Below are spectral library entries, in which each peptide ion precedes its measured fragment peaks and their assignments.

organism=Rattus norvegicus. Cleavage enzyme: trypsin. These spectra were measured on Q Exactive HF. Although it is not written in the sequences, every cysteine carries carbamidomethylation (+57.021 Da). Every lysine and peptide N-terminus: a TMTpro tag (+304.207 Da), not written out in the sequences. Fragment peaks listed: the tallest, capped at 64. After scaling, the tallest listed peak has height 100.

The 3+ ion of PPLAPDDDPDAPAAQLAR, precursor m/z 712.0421
110.0712	5	?
120.0807	2	?
141.1022	5	internal AP-CO
167.0815	2	?
169.0971	5	internal AP
175.1189	9	y1
185.0920	10	internal PD-CO
187.6397	7	?
201.6371	5	?
213.0870	27	internal PD
230.1702	3	?
240.1343	2	internal APA
246.1560	3	y2
256.1292	2	?
284.1241	9	internal APD
288.2031	2	?
305.2145	14	whole tag
310.1034	2	?
323.2250	4	?
328.1140	17	internal PDD
359.2401	3	y3
368.1931	4	internal PAAQ
374.2723	2	a1
379.2337	2	internal PLAP
399.1509	2	internal APDD
402.2676	4	b1
425.1304	5	?
443.1409	36	internal PDDD
451.3200	5	?
471.3250	2	a2
481.2771	2	internal PAAQL
487.2989	5	y4
499.3200	4	b2
514.1779	5	?
558.3359	10	y5
584.4094	19	a3
611.3992	3	?
612.4042	52	b3
629.3732	13	y6
637.2103	3	?
655.2209	7	internal PDDDPD
655.4465	10	a4
682.4391	4	?
683.4414	75	b4
709.3986	4	y7-NH3
726.2589	4	?
726.4258	100	y7
780.4377	2	y8-NH3
797.4629	51	y8
895.5221	2	b6
912.4894	22	y9
922.4760	2	?
991.5323	3	y10-H2O
992.5194	2	?
1009.5427	74	y10
1106.5573	2	y11-H2O
1125.5751	20	b8
1197.6777	5	?
1202.6937	8	?
1239.5969	5	y12
1267.6884	3	?
1354.6241	6	y13
1358.8159	15	?
1451.6752	7	y14
P(correct): 99%